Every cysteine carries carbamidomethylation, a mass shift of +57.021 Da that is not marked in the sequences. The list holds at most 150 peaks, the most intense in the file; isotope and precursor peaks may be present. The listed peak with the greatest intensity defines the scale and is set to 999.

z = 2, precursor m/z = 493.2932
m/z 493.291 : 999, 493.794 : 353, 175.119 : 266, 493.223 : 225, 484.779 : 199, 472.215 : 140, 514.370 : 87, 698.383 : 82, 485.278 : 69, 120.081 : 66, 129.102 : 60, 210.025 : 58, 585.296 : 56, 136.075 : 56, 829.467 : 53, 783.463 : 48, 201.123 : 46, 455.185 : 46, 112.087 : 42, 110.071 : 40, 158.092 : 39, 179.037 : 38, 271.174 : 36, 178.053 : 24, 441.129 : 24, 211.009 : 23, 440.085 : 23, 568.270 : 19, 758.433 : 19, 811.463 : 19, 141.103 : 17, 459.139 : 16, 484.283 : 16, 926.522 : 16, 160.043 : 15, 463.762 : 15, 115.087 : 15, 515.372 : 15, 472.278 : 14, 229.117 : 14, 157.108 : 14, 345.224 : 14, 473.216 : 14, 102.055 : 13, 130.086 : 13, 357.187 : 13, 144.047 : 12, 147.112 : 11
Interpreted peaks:
175.119: y1
514.370: y4
758.433: y6
829.467: y7
357.187: b3
472.215: b4
585.296: b5
698.383: b6
811.463: b7
157.108: y1-H2O
158.092: y1-NH3
271.174: y2-NH3
455.185: b4-NH3
568.270: b5-NH3
484.283: p-H2O^2
484.779: p-NH3^2
493.291: p^2
201.123: internal DL-CO
229.117: internal DL
102.055: Imm-E
112.087: Imm-R-NH3
473.216: b4 iso1
485.278: p-NH3^2 iso1
493.794: p^2 iso1
515.372: y4 iso1
Top candidate: RAEDLLIR, firm
Molecular formula: C42H76N14O13; Monoisotopic mass: 984.5716 Da; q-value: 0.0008

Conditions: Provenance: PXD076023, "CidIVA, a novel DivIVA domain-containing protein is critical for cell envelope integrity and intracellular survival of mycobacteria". The sample: organism: Mycobacterium smegmatis; material: cell lysate immunoprecipitate; treatment: anti-FLAG pull-down; time: 12 h growth. Proteins were proteolysed with trypsin. Fragmentation by HCD; spectra measured on orbitrap.